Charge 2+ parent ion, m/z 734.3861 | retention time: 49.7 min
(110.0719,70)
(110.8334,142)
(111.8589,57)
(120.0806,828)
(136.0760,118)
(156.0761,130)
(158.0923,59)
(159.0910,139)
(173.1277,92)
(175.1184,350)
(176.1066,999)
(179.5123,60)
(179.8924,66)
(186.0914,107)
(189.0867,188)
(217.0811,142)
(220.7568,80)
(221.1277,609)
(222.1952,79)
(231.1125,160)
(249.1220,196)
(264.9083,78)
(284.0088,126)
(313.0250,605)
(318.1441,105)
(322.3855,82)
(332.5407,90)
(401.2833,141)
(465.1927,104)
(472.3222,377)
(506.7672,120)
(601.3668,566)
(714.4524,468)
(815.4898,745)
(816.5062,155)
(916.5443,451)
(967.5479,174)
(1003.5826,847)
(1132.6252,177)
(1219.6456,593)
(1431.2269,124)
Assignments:
1003.5826	y9
120.0806	imm F
815.4898	y7
221.1277	a2
1219.6456	y11
601.3668	y5
714.4524	y6
916.5443	y8
472.3222	y4
175.1184	y1
249.1220	b2
189.0867	internal-TS
1132.6252	y10
231.1125	b2-H2O
217.0811	internal-SE
401.2833	y3
318.1441	b3-H2O
465.1927	b4
158.0923	y1-NH3
Suggested sequence: FTSESTTLEALLR [0.99]
PTMs: none
Mass error: -2.7 ppm
Matched intensity: 66%
Bonds covered: 10 of 12
Protein match: Zinc finger protein DPF3 (DPF3, Q92784)

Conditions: Source organism: Homo sapiens. Dissociation method: HCD.